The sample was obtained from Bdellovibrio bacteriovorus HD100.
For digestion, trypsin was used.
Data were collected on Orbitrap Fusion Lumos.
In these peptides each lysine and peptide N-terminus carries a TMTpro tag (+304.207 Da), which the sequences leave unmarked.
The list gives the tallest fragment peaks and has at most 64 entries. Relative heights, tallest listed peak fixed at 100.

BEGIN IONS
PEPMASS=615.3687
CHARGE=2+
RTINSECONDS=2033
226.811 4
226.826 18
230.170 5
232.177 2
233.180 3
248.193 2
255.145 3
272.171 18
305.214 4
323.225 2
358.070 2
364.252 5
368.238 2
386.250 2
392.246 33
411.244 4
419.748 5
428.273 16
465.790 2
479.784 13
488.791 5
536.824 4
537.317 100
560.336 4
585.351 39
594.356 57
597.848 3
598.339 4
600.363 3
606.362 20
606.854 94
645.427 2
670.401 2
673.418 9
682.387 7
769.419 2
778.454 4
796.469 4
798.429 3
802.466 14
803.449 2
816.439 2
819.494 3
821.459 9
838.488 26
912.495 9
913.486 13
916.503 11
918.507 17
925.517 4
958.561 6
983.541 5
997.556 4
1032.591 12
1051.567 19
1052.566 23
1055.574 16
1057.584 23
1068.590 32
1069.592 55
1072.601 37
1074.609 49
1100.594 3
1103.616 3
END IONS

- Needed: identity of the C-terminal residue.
  Arginine (R).

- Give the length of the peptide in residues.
  The peptide has 8 residues.

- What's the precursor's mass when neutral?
  That works out to 1228.723 Da: (m/z − 1.00728) × 2.

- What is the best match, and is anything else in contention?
  SPALERPR, probability 0.95

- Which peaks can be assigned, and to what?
  255.145  y2-NH3
272.171  y2
305.214  tag ion
364.252  a1
392.246  b1
411.244  y3-NH3
419.748  y7++
428.273  y3
479.784  b6++
560.336  b3
606.362  p-H2O++
606.854  p-NH3++
645.427  a4
670.401  y5
673.418  b4
802.466  b5
821.459  y7-NH3
838.488  y7
958.561  b6

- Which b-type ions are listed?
  b1, b3, b4, b5 and b6.

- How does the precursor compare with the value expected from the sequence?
  The theoretical value, m/z 615.3679, yields a relative error of +1.3 ppm.

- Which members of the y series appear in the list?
  y2, y3, y5 and y7.

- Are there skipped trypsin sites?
  None present.